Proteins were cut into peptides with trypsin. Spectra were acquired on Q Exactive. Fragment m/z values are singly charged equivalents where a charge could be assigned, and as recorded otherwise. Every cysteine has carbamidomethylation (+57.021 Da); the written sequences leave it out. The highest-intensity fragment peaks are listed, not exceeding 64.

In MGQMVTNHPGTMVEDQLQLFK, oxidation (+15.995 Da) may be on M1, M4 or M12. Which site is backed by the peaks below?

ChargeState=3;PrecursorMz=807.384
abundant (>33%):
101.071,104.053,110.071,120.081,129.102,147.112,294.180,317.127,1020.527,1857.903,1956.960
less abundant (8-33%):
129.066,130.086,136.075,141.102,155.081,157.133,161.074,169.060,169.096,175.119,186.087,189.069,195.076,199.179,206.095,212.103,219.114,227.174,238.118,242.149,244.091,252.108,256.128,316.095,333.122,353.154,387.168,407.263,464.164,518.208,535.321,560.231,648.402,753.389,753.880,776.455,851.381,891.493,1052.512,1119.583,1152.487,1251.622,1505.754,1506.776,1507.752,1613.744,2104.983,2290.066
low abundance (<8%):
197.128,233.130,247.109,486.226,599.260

Site assignment: M4 (MGQM[+15.9949]VTNHPGTMVEDQLQLFK). b2 at 189.069, b3 at 317.127 and y18^2 at 1052.512: consistent with M4, not with M1. A modification at M4 accounts for b4 at 464.164, y16 at 1857.903 and y17 at 1956.960, whereas one at M12 does not.

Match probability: 0.98
Ions assigned: 101.071 is immonium Q, 104.053 is immonium M, 110.071 is immonium H, 120.081 is immonium F, 129.102 is y1-18, 130.086 is y1-17, 147.112 is y1, 155.081 is int(PG), 161.074 is a2, 186.087 is int(GQ), 189.069 is b2, 219.114 is int(M[+15.9949]V-28), 238.118 is int(PGT-18), 242.149 is int(QL), 244.091 is int(DQ), 247.109 is int(M[+15.9949]V), 252.108 is int(NH), 256.128 is int(PGT), 294.180 is y2, 317.127 is b3, 333.122 is int(GQM[+15.9949]), 353.154 is int(TNH), 387.168 is int(PGTM), 407.263 is y3, 464.164 is b4, 535.321 is y4, 648.402 is y5, 753.389 is y13^2, 776.455 is y6, 851.381 is b8-64, 891.493 is y7, 1020.527 is y8, 1052.512 is y18^2, 1119.583 is y9, 1152.487 is b11-18, 1505.754 is y13, 1857.903 is y16, 1956.960 is y17